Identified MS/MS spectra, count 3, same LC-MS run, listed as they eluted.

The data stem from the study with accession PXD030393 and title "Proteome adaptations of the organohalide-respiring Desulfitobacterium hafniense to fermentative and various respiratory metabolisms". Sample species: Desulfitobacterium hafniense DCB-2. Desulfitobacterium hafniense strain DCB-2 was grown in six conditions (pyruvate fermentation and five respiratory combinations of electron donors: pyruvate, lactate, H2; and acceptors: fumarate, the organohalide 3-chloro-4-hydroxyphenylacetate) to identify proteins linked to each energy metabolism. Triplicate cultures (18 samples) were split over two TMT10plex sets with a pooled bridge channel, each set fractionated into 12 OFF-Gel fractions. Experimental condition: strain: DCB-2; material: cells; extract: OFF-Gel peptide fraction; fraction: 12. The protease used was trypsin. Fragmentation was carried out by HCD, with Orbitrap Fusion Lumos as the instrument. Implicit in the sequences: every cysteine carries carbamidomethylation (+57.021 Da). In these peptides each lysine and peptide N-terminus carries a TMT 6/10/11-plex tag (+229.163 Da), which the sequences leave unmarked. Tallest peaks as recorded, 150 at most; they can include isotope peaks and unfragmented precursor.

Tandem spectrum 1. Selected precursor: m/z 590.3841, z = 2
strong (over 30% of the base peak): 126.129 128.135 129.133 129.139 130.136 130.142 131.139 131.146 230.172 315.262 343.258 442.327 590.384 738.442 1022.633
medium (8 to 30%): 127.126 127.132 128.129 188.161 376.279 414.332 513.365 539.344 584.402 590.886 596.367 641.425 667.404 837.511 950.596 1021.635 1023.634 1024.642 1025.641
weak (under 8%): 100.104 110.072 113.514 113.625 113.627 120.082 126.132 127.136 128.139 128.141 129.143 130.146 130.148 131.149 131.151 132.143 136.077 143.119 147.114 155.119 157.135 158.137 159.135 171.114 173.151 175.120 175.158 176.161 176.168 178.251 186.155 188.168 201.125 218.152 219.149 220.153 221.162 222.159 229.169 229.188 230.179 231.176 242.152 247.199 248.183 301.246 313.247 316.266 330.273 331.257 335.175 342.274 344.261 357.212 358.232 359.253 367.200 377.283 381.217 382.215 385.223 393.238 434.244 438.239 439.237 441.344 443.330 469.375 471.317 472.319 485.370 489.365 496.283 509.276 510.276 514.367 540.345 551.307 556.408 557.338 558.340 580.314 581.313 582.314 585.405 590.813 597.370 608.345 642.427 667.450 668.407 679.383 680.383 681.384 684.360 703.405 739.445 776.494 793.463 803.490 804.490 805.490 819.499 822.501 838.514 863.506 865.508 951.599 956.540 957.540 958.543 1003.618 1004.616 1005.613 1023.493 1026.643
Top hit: LVAAGYK
Match confidence: very strong
Peak identities:
- 126.129: reporter
- 126.132: reporter
- 127.126: reporter
- 127.132: reporter
- 127.136: reporter
- 128.129: reporter
- 128.135: reporter
- 128.139: reporter
- 128.141: reporter
- 129.133: reporter
- 129.139: reporter
- 129.143: reporter
- 130.136: reporter
- 130.142: reporter
- 130.146: reporter
- 130.148: reporter
- 131.139: reporter
- 131.146: reporter
- 131.149: reporter
- 131.151: reporter
- 136.077: immonium Y
- 143.119: VA-CO internal
- 171.114: VA internal
- 230.172: whole tag
- 231.176: whole tag isotope
- 242.152: VAA internal
- 315.262: a1
- 316.266: a1 isotope
- 343.258: b1
- 344.261: b1 isotope
- 359.253: y1-NH3
- 376.279: y1
- 377.283: y1 isotope
- 414.332: a2
- 442.327: b2
- 443.330: b2 isotope
- 485.370: a3
- 513.365: b3
- 514.367: b3 isotope
- 539.344: y2
- 540.345: y2 isotope
- 556.408: a4
- 584.402: b4
- 585.405: b4 isotope
- 590.384: p 2+
- 590.886: p 2+ isotope
- 596.367: y3
- 597.370: y3 isotope
- 641.425: b5
- 642.427: b5 isotope
- 667.404: y4
- 668.407: y4 isotope
- 738.442: y5
- 739.445: y5 isotope
- 776.494: a6
- 804.490: b6
- 805.490: b6 isotope
- 837.511: y6
- 838.514: y6 isotope

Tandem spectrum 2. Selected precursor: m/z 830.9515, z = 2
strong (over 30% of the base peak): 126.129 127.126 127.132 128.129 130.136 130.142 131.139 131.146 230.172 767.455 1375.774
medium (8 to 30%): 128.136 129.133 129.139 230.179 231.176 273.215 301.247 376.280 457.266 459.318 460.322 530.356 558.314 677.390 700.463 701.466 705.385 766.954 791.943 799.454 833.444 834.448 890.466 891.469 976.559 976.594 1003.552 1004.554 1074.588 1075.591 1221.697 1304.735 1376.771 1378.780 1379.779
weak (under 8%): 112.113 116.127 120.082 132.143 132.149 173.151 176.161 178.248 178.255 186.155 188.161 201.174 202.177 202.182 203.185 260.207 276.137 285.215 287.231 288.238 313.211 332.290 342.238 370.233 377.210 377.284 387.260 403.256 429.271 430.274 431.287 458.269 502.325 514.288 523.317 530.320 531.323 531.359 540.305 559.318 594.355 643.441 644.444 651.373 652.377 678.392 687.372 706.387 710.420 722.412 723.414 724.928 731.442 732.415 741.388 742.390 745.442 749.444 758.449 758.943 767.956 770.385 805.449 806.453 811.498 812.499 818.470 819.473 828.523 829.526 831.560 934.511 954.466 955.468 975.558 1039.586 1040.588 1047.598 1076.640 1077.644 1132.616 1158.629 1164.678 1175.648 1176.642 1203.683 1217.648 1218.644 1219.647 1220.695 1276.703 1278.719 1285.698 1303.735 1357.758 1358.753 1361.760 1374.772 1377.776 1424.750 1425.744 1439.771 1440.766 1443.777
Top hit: M(ox)GSTFQGLAM(ox)K
Match confidence: strong
Peak identities:
- 120.082: immonium F
- 126.129: reporter
- 127.126: reporter
- 127.132: reporter
- 128.129: reporter
- 128.136: reporter
- 129.133: reporter
- 129.139: reporter
- 130.136: reporter
- 130.142: reporter
- 131.139: reporter
- 131.146: reporter
- 132.143: reporter isotope
- 132.149: reporter isotope
- 230.172: whole tag
- 231.176: whole tag isotope
- 376.280: y1
- 377.210: b1
- 377.284: y1 isotope
- 523.317: y2
- 594.355: y3
- 954.466: b7
- 955.468: b7 isotope
- 1039.586: y7

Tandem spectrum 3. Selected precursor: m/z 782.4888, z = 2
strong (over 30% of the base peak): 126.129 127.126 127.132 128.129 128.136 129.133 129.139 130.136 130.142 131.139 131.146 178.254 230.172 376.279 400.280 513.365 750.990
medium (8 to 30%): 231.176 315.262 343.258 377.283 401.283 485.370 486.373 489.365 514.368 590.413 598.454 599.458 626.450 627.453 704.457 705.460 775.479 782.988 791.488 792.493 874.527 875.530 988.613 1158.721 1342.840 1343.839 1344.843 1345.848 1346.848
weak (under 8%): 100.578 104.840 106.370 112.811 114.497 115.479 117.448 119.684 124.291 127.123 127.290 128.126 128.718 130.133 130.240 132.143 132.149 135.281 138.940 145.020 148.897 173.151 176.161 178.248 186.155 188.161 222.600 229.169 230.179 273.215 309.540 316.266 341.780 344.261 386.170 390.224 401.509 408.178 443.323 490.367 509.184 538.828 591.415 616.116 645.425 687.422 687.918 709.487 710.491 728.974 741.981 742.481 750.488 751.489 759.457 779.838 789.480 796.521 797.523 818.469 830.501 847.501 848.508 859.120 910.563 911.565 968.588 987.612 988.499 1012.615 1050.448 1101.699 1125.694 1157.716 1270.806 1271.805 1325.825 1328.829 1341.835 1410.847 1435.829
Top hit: LGLIM(ox)SNTLK
Match confidence: very strong
Peak identities:
- 126.129: reporter
- 127.123: reporter
- 127.126: reporter
- 127.132: reporter
- 128.126: reporter
- 128.129: reporter
- 128.136: reporter
- 129.133: reporter
- 129.139: reporter
- 130.133: reporter
- 130.136: reporter
- 130.142: reporter
- 131.139: reporter
- 131.146: reporter
- 132.143: reporter isotope
- 132.149: reporter isotope
- 230.172: whole tag
- 231.176: whole tag isotope
- 315.262: a1
- 316.266: a1 isotope
- 343.258: b1
- 344.261: b1 isotope
- 376.279: y1
- 377.283: y1 isotope
- 400.280: b2
- 401.283: b2 isotope
- 485.370: a3
- 486.373: a3 isotope
- 489.365: y2
- 490.367: y2 isotope
- 513.365: b3
- 514.368: b3 isotope
- 590.413: y3
- 591.415: y3 isotope
- 598.454: a4
- 626.450: b4
- 627.453: b4 isotope
- 704.457: y4
- 705.460: y4 isotope
- 709.487: b5-CH4SO
- 710.491: b5-CH4SO isotope
- 750.488: p-CH4SO 2+
- 791.488: y5
- 792.493: y5 isotope
- 796.521: b6-CH4SO
- 797.523: b6-CH4SO isotope
- 874.527: y6-CH4SO
- 875.530: y6-CH4SO isotope
- 910.563: b7-CH4SO
- 987.612: y7-CH4SO
- 1157.716: y9-CH4SO